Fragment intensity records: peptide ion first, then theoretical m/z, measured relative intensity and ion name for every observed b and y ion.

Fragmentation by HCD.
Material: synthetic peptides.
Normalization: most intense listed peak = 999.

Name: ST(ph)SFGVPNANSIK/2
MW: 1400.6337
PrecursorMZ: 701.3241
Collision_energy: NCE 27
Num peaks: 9
147.113 20 y1
260.197 10 y2
269.053 20 b2
532.309 20 y5
743.405 999 y7
842.473 50 y8
899.495 230 y9
1046.563 80 y10
1133.595 40 y11

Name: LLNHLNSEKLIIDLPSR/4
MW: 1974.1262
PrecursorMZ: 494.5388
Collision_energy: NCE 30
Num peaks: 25
175.119 120 y1
180.106 210 y3^2+
227.175 140 b2
236.648 10 y4^2+
262.151 100 y2
350.703 10 y6^2+
359.204 999 y3
388.224 20 b10^3+
425.919 10 b11^3+
472.288 360 y4
478.277 70 b4
525.291 180 b9^2+
581.833 310 b10^2+
583.660 10 y15^3+
587.315 629 y5
591.361 60 b5
592.356 30 y10^2+
621.355 20 y16^3+
638.375 100 b11^2+
700.399 330 y6
752.430 50 b13^2+
813.483 120 y7
926.567 20 y8
1049.574 80 b9
1162.658 60 b10

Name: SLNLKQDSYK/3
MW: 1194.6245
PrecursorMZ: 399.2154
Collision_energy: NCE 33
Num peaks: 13
147.113 999 y1
201.123 139 b2
310.176 116 y2
315.166 35 b3
384.698 139 y6^2+
397.208 186 y3
441.240 93 y7^2+
498.261 116 y8^2+
512.235 186 y4
554.803 35 y9^2+
640.294 337 y5
768.389 453 y6
881.473 58 y7

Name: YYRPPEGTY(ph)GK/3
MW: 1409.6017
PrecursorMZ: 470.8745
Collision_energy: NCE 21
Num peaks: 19
274.609 20 y4^2+
290.648 20 b4^2+
303.120 40 y5^2+
327.134 80 b2
339.174 10 b5^2+
403.695 150 b6^2+
432.206 30 b7^2+
447.164 50 y3
464.694 100 y8^2+
482.730 20 b8^2+
483.235 50 b3
542.745 929 y9^2+
548.212 40 y4
605.233 180 y5
624.276 999 y10^2+
734.276 20 y6
806.383 30 b6
831.328 20 y7
928.381 30 y8

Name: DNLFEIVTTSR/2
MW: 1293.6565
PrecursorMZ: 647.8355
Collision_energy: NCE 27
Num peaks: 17
175.119 20 y1
230.077 999 b2
262.151 50 y2
343.161 579 b3
363.199 100 y3
464.246 350 y4
476.759 10 y8^2+
490.230 100 b4
533.301 10 y9^2+
563.315 519 y5
619.272 120 b5
676.399 509 y6
732.356 50 b6
805.441 809 y7
831.425 10 b7
952.510 769 y8
1065.594 110 y9

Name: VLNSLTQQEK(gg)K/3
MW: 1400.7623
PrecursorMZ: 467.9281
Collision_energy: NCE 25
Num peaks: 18
147.113 240 y1
213.160 420 b2
327.203 70 b3
387.709 70 y5^2+
414.235 140 b4
438.233 110 y6^2+
494.775 150 y7^2+
518.293 350 y3
527.319 80 b5
538.291 280 y8^2+
595.312 999 y9^2+
628.336 140 b10^2+
646.352 500 y4
651.854 390 y10^2+
774.410 270 y5
875.458 529 y6
988.542 150 y7
1075.574 60 y8

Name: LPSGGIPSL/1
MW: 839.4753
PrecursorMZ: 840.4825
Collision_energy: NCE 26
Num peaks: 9
211.144 10 b2
298.176 10 b3
316.187 240 y3
412.219 260 b5
429.271 20 y4
525.303 999 b6
622.356 20 b7
709.388 40 b8
727.398 60 y8

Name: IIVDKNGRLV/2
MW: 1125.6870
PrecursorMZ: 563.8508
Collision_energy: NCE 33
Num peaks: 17
118.086 20 y1
227.175 629 b2
326.244 50 b3
343.719 130 y6^2+
401.233 200 y7^2+
441.271 40 b4
444.293 90 y4
448.769 60 b8^2+
450.767 749 y8^2+
505.311 40 b9^2+
507.309 450 y9^2+
558.336 340 y5
683.409 20 b6
686.431 340 y6
801.458 589 y7
900.526 999 y8
1013.610 60 y9

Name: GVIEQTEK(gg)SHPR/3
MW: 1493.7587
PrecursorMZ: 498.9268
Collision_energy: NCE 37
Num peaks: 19
157.097 160 b2
175.119 150 y1
270.181 60 b3
272.172 999 y2
369.704 70 y5^2+
399.224 10 b4
409.231 280 y3
434.225 40 y6^2+
484.749 150 y7^2+
496.263 559 y4
548.778 50 y8^2+
613.300 110 y9^2+
660.831 10 b11^2+
669.842 40 y10^2+
738.401 270 y5
867.443 220 y6
968.491 380 y7
1096.549 100 y8
1225.592 30 y9

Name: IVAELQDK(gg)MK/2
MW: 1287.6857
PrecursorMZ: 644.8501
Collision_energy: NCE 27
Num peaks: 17
147.113 80 y1
213.160 350 b2
278.153 30 y2
284.197 100 b3
413.239 110 b4
438.734 20 y6^2+
520.291 50 y3
526.324 30 b5
538.774 220 y8^2+
588.308 140 y9^2+
635.318 180 y4
763.377 260 y5
876.461 280 y6
1005.503 250 y7
1076.541 999 y8
1142.587 20 b9
1175.609 80 y9

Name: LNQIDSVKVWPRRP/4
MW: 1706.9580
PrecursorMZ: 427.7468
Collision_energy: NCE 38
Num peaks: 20
116.071 20 y1
228.134 70 b2
263.166 40 y4^2+
272.172 80 y2
346.550 20 y8^3+
356.206 120 y5^2+
375.561 100 y9^3+
405.740 280 y6^2+
413.903 150 y10^3+
428.273 20 y3
451.598 20 y11^3+
469.788 509 y7^2+
519.322 200 y8^2+
525.326 60 y4
562.838 789 y9^2+
620.352 999 y10^2+
676.893 320 y11^2+
711.405 50 y5
810.473 30 y6
938.568 20 y7

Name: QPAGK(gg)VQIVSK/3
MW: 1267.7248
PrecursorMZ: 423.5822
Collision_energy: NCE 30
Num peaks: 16
147.113 300 y1
223.652 20 y4^2+
226.119 20 b2
234.145 999 y2
287.682 30 y5^2+
333.213 699 y3
337.216 40 y6^2+
348.195 20 b6^2+
354.177 240 b4
446.297 679 y4
458.285 80 y7^2+
486.795 60 y8^2+
570.840 30 y10^2+
574.356 519 y5
673.424 330 y6
695.383 30 b6

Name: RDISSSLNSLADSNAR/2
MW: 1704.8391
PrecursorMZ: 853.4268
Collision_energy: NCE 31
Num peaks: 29
175.119 160 y1
246.156 30 y2
272.135 160 b2
385.219 30 b3
447.231 999 y4
472.251 30 b4
480.741 20 b9^2+
559.283 30 b5
562.258 40 y5
633.295 30 y6
646.315 30 b6
746.379 30 y7
759.400 50 b7
766.371 30 b15^2+
833.411 50 y8
873.442 70 b8
947.454 40 y9
960.474 60 b9
1060.538 30 y10
1073.559 60 b10
1144.596 80 b11
1147.570 40 y11
1234.602 30 y12
1259.623 579 b12
1321.634 30 y13
1346.655 20 b13
1434.718 90 y14
1531.735 40 b15
1549.745 50 y15